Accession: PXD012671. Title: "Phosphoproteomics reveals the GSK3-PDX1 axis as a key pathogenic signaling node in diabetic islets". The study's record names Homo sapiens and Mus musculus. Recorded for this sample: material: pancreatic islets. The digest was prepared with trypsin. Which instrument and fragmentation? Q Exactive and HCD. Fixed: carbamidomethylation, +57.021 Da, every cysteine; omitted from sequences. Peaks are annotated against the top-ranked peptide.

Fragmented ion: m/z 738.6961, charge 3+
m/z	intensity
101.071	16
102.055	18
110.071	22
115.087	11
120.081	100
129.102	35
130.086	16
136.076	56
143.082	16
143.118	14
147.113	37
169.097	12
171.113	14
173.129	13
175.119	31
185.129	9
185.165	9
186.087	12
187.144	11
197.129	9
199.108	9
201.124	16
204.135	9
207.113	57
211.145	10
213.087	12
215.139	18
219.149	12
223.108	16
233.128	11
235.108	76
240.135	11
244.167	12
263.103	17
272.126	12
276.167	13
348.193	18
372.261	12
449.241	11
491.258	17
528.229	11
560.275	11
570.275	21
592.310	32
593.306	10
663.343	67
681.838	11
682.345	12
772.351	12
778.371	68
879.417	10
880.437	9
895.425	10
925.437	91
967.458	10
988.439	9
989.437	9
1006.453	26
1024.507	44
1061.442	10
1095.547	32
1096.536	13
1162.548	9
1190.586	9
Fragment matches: y1 +R (175.119), y2 +T (276.167), y4 +NT (491.258), y5 +T (592.310), y6 +A (663.343), y7 +D (778.371), y8 +F (925.437), y9 +V (1024.507), y10 +A (1095.547), b2 +AY (235.108), b3 +L (348.193), b4 +T (449.241), b9 (1006.453), b5-H2O (560.275), b9-H2O (988.439), a2 (207.113), internal AV-CO (143.118), internal AV (171.113), internal IA (185.129), internal GQ (186.087), internal LT-CO (187.144), internal LT-H2O (197.129), internal LT (215.139), internal FD (263.103), imm. Q (101.071), imm. E (102.055), imm. F (120.081), imm. Y (136.076), b9-H2O isotope (989.437)
Sequence: AYLTEENGQIAVFDATNTTR
Assignment confidence: 99%
PTMs: none; Formula: C95H148N26O35; Theoretical neutral mass: 2213.0600 Da; Mass error: +2.9 ppm; Intensity explained: 66%; Bonds covered: 13 of 19; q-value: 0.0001; Organism: Homo sapiens; Neutral mass: 2213.066 Da